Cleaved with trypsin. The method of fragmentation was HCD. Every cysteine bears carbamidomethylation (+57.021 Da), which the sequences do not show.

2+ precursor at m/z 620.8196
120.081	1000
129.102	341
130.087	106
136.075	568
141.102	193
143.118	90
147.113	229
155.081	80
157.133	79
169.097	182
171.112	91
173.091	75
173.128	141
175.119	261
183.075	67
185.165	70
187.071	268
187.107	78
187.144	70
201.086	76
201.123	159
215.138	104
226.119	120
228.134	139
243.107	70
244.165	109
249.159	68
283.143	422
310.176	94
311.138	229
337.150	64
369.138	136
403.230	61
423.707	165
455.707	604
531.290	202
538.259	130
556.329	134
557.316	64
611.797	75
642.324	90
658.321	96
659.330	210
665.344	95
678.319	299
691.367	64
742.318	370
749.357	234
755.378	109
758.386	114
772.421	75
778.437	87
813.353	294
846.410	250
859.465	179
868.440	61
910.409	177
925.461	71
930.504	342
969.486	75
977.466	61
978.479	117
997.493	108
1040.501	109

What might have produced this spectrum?
1. YFASLQGAGAGAK (99%)

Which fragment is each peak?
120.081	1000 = F immonium
129.102	341 = y1-H2O+
130.087	106 = y1-NH3+
136.075	568 = Y immonium
141.102	193 = ?
143.118	90 = ?
147.113	229 = y1+
155.081	80 = ?
157.133	79 = ?
169.097	182 = ?
171.112	91 = ?
173.091	75 = ?
173.128	141 = ?
175.119	261 = ?
183.075	67 = ?
185.165	70 = ?
187.071	268 = ?
187.107	78 = ?
187.144	70 = ?
201.086	76 = ?
201.123	159 = y2-NH3+
215.138	104 = ?
226.119	120 = ?
228.134	139 = ?
243.107	70 = ?
244.165	109 = ?
249.159	68 = ?
283.143	422 = a2+
310.176	94 = ?
311.138	229 = b2+
337.150	64 = ?
369.138	136 = ?
403.230	61 = y5+
423.707	165 = ?
455.707	604 = ?
531.290	202 = y7+
538.259	130 = ?
556.329	134 = ?
557.316	64 = ?
611.797	75 = ?
642.324	90 = y8-NH3+
658.321	96 = ?
659.330	210 = ?
665.344	95 = ?
678.319	299 = ?
691.367	64 = ?
742.318	370 = ?
749.357	234 = b7-H2O+
755.378	109 = ?
758.386	114 = ?
772.421	75 = y9+
778.437	87 = ?
813.353	294 = ?
846.410	250 = ?
859.465	179 = y10+
868.440	61 = ?
910.409	177 = ?
925.461	71 = ?
930.504	342 = y11+
969.486	75 = ?
977.466	61 = ?
978.479	117 = ?
997.493	108 = ?
1040.501	109 = ?

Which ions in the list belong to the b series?
b2.